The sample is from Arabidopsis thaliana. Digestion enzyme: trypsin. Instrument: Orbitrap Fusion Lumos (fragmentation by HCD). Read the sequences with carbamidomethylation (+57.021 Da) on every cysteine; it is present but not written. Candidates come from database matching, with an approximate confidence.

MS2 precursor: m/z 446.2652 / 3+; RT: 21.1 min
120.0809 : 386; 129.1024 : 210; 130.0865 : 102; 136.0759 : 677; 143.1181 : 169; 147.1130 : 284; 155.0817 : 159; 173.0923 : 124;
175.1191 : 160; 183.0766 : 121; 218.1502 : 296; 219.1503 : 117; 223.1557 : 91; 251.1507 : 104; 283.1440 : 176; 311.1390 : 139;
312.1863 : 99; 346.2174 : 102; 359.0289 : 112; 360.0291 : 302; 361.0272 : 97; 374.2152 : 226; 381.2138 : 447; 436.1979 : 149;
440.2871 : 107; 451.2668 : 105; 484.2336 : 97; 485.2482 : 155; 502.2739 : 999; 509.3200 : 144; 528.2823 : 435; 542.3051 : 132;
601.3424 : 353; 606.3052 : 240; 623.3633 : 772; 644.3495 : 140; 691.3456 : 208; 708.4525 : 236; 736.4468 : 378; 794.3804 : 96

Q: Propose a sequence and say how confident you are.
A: ARLPANLVQAQR, 99%

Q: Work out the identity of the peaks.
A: y1 (175.1191), y3 (374.2152), y4 (502.2739), y5 (601.3424), b5 (509.3200), b6 (623.3633), b6^2 (312.1863), b7 (736.4468), y4-NH3 (485.2482), a7 (708.4525)

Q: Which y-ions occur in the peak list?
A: y1, y3, y4 and y5.

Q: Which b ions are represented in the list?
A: b5, b6 and b7.

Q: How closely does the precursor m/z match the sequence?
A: Theoretical m/z 446.2651; mass error +0.2 ppm.